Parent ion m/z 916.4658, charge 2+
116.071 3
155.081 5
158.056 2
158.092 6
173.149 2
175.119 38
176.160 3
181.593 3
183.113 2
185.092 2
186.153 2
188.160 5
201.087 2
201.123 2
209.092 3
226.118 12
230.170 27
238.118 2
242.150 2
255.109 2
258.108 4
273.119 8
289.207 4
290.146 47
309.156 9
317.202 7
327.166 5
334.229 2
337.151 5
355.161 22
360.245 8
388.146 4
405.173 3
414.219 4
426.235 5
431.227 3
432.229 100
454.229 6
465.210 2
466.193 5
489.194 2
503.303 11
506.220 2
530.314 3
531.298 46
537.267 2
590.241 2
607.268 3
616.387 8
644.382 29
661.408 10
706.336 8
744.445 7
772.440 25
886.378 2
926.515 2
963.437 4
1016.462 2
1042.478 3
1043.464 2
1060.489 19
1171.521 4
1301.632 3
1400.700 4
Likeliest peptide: (tmt)-SDVLQPGAEVTTDDR (confidence 0.99)
Mods: a TMT 6/10/11-plex tag on the N-terminus | Precursor error: +0.4 ppm | Share of listed intensity explained: 84% | Bonds covered: 13 of 14 | Species: Sus scrofa | Order not shown by the fragments: A8-E9
Interpreted peaks:
| m/z | ion |
|---|---|
| 432.229 | b2 |
| 290.146 | y2 |
| 531.298 | b3 |
| 175.119 | y1 |
| 644.382 | b4 |
| 230.170 | cleaved tag |
| 772.440 | b5 |
| 355.161 | int PGAE |
| 1060.489 | y10 |
| 226.118 | int QP |
| 503.303 | a3 |
| 273.119 | y2-NH3 |
| 706.336 | y6 |
| 616.387 | a4 |
| 317.202 | b1 |
| 744.445 | a5 |
| 454.229 | int PGAEV |
| 158.092 | y1-NH3 |
| 155.081 | int PG |
| 388.146 | y3-NH3 |
| 289.207 | a1 |
| 1400.700 | y13 |
| 414.219 | b2-H2O |
| 963.437 | y9 |
| 258.108 | int GAE |
| 1171.521 | y11-NH3 |
| 607.268 | y5 |
| 1301.632 | y12 |
| 405.173 | y3 |
| 1042.478 | y10-H2O |
| 506.220 | y4 |
| 489.194 | y4-NH3 |
| 201.123 | int VT |
| 1043.464 | y10-NH3 |
| 590.241 | y5-NH3 |
| 201.087 | int AE |
| 183.113 | int VT-H2O |
| 926.515 | b7 |
| 242.150 | int LQ |

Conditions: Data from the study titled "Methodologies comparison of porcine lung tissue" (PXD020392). Sample source (organism): Sus scrofa domesticus. Sample conditions: material: lung tissue; tmt mix: control and hydrogen sulfide inhalation lung samples; fraction: fraction 4. For digestion, trypsin was used. Mass spectrometer: Orbitrap Fusion Lumos. Fragmentation method: HCD.